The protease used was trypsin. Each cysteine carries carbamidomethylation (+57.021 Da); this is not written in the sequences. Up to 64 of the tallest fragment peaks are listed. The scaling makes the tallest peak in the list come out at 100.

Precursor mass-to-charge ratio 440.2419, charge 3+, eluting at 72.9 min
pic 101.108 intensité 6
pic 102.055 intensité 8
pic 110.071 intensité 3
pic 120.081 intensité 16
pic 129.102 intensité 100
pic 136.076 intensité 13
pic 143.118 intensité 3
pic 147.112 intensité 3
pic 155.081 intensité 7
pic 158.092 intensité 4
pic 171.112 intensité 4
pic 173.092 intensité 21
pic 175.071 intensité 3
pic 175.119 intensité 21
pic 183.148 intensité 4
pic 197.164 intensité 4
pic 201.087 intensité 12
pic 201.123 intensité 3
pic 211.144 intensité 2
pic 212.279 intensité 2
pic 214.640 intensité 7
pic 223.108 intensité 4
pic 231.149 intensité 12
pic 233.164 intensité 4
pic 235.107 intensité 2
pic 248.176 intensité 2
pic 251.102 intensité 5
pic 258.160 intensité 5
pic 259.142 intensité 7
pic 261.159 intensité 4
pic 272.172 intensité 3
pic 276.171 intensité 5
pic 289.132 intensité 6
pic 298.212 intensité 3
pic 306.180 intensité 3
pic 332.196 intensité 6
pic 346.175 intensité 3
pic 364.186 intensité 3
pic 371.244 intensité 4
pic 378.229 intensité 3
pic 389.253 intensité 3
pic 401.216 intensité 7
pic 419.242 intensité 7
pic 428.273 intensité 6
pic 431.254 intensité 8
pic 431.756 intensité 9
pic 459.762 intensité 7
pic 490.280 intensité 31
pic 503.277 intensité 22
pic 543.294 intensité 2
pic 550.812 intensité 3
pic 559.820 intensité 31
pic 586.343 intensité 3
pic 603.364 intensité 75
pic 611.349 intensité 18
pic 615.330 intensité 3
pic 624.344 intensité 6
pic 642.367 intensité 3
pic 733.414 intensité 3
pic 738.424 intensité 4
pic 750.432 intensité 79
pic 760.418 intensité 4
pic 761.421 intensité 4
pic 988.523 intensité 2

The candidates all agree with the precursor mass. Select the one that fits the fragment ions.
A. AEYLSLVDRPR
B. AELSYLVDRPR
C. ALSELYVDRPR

Best fit: B

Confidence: almost certain, 99%
Interpreted peaks: 102.06 imm. E, 136.08 imm. Y, 158.09 y1-NH3, 173.09 a2, 175.12 y1, 201.09 b2, 214.64 y3++, 272.17 y2, 346.18 internal LSY-H2O, 364.19 internal LSY, 378.23 y6++, 428.27 y3, 459.76 y7++, 503.28 y8++, 543.29 y4, 550.81 y9-H2O++, 559.82 y9++, 615.33 y10-H2O++, 624.34 y10++, 642.37 y5, 738.42 y6-NH3, 988.52 y8-NH3